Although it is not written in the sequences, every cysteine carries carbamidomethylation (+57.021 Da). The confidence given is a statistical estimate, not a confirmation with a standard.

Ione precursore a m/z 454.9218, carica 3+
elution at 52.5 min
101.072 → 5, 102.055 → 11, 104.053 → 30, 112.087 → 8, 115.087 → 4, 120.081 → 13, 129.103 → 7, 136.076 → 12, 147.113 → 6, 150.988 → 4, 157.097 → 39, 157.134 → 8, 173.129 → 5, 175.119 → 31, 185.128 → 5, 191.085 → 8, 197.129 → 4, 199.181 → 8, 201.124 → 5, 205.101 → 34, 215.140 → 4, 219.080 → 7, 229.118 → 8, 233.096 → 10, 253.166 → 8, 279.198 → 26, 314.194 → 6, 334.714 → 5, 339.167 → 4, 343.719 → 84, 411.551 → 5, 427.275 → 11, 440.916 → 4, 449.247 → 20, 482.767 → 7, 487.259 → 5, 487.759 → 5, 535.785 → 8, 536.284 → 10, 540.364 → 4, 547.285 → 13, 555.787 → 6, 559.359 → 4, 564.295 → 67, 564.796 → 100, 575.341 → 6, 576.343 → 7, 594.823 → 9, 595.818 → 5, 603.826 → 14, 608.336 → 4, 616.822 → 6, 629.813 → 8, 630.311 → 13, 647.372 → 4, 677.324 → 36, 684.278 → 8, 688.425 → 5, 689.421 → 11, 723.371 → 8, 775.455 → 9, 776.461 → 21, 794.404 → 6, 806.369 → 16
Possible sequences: {"LREYDELLRR": "99%"}
Mods: none
Mass error: +1.5 ppm
Order not fixed by the main ion series: L1-R2, Y4-D5, L7-R9
Assigned peaks: immonium E = 102.055, immonium R-NH3 = 112.087, immonium Y = 136.076, y_1 = 175.119, b_2-NH3 = 253.166, y_4²⁺ = 279.198, y_2-NH3 = 314.194, y_5-H2O²⁺ = 334.714, b_5²⁺ = 339.167, y_5²⁺ = 343.719, y_3-NH3 = 427.275, precursor-NH3³⁺ = 449.247, y_7²⁺ = 482.767, y_4-NH3 = 540.364, y_8²⁺ = 547.285, b_9²⁺ = 594.823, y_9-NH3²⁺ = 616.822, b_5 = 677.324, b_6 = 806.369

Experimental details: Organisms in this study: Caenorhabditis briggsae and Pristionchus pacificus. Sample details: material: whole animals (gravid adults); genotype: wild type; treatment: IgG control (rabbit IgG); time: adult; extract: immunoprecipitation. Enzymatic digestion was performed using trypsin. Spectra were acquired by HCD fragmentation; the instrument was Q Exactive Plus.